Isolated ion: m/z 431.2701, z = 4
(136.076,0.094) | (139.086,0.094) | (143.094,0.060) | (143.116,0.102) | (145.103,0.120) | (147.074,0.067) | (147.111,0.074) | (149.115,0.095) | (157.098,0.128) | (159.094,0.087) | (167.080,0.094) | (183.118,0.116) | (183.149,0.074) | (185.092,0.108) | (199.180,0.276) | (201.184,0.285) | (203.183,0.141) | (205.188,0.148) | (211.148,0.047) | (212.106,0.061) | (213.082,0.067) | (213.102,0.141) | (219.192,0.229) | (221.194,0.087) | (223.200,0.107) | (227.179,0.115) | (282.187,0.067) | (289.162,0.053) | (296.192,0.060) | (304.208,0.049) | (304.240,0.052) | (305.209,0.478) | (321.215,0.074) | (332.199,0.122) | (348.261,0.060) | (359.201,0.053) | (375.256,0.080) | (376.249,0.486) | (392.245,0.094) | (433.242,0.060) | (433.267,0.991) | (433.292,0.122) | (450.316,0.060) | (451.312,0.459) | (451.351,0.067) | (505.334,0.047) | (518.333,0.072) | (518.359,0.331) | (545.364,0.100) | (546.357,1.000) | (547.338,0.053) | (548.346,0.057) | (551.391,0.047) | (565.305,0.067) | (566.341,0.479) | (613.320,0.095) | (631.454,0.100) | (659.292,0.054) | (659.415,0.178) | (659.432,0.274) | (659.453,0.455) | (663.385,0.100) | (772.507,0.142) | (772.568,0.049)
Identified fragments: 546.357 -> b3 | 433.267 -> b2 | 376.249 -> b1 | 566.341 -> y2 | 305.209 -> intact tag | 451.312 -> y1 | 518.359 -> a3 | 659.432 -> b4 | 772.507 -> b5 | 332.199 -> y3²⁺ | 185.092 -> SP internal | 663.385 -> y3 | 167.080 -> SP-H2O internal
Putative peptide: [iTRAQ8plex]-AGLLLLSSPDK[iTRAQ8plex] 0.99
PTMs: an iTRAQ 8-plex tag on the N-terminus and an iTRAQ 8-plex tag on K11; Elemental formula: C64[13C]14H136N18[15N]2O22; Share of listed intensity explained: 50%; Cleavages seen: 8 of 10; Protein: Inter-alpha-trypsin inhibitor heavy chain 4 (ITIH4, A0ABI7XZM6); Residues: 890-900; Organism: Felis catus; Precursor neutral mass: 1721.051 Da; Residues the ladder does not order: L6-S8

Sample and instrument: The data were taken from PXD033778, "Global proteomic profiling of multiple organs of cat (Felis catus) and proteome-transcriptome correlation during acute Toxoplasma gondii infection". The biological source of the sample is Felis catus. Proteins were proteolysed with trypsin. Which instrument? TripleTOF 5600.